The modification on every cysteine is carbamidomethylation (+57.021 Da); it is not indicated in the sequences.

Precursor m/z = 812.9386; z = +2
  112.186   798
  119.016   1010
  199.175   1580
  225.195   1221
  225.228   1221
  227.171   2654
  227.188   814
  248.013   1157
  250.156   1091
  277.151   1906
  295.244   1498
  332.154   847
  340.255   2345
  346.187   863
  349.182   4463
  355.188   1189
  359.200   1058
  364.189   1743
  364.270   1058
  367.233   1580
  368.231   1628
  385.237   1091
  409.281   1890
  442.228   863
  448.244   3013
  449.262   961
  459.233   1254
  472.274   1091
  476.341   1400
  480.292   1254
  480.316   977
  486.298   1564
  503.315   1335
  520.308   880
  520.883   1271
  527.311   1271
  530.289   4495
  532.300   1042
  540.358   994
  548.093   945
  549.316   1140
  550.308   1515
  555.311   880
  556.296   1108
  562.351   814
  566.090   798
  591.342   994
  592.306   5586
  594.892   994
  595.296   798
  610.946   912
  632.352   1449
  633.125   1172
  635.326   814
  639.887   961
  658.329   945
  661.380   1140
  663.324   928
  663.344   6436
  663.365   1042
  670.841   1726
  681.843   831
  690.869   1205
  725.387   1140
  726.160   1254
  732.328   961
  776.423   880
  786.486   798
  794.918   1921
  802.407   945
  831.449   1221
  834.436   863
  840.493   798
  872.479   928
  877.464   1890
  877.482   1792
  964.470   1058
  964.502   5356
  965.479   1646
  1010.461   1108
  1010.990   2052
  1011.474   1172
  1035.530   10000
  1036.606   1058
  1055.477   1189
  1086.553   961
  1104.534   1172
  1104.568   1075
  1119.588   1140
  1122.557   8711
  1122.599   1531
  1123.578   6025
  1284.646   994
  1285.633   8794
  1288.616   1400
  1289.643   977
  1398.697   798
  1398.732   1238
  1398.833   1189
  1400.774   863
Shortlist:
  LLIYSASTLASGVSSR 99%
PTMs: none
Chemical formula: C71H121N19O24
Calculated monoisotopic mass: 1623.8832 Da
Precursor error: -12.6 ppm
Share of listed intensity explained: 38%
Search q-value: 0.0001
Order not fixed by the main ion series: S11-G12, S14-R16
Marked peaks: {"y3-NH3": 332.15, "b3": 340.26, "y3": 349.18, "y4": 448.24, "b4": 503.32, "y6": 592.31, "b6": 661.38, "y7": 663.34, "y14-H2O^2": 690.87, "y8": 776.42, "b8-H2O": 831.45, "y9": 877.48, "y10": 964.50, "y11": 1035.53, "y12-H2O": 1104.57, "y12": 1122.56, "y13": 1285.63, "y14": 1398.73}

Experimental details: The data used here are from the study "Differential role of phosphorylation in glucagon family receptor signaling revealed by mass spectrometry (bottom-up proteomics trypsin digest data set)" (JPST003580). Sample: Homo sapiens. Experimental condition: strain: FreeStyle 293-F; material: cells; treatment: GIP (1-42); dose: 1 µM; time: 10 min. Protease: trypsin.